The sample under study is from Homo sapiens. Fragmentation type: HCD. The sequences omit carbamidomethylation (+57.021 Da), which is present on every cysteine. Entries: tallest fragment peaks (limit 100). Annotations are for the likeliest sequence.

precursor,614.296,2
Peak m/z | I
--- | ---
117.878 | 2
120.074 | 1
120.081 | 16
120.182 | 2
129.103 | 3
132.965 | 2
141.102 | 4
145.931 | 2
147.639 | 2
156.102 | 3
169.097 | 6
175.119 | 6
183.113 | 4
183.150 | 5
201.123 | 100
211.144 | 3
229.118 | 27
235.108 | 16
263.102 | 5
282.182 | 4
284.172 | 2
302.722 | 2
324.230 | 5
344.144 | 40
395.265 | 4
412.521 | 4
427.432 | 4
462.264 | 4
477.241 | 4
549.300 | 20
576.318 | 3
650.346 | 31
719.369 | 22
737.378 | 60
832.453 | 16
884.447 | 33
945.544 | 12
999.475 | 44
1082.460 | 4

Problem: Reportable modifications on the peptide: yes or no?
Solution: No reportable modification.

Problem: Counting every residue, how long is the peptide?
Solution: 11 residues in total.

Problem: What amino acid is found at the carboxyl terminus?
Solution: That is arginine (R).

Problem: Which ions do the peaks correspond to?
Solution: y1 +R = 175.119, y4 +SLS = 462.264, y5 +S = 549.300, y6 +T = 650.346, y7 +S = 737.378, y8 +F = 884.447, y9 +D = 999.475, b2 +DL = 229.118, b3 +D = 344.144, y7-H2O = 719.369, a2 = 201.123, internal FS = 235.108, internal DF = 263.102, F immonium = 120.081

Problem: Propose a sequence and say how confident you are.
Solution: DLDFSTSSLSR
How sure: 0.99

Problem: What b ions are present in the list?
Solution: b2 and b3.

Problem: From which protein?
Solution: Zinc finger MYM-type protein 5 (ZMYM5, Q9UJ78), residues 152 to 162.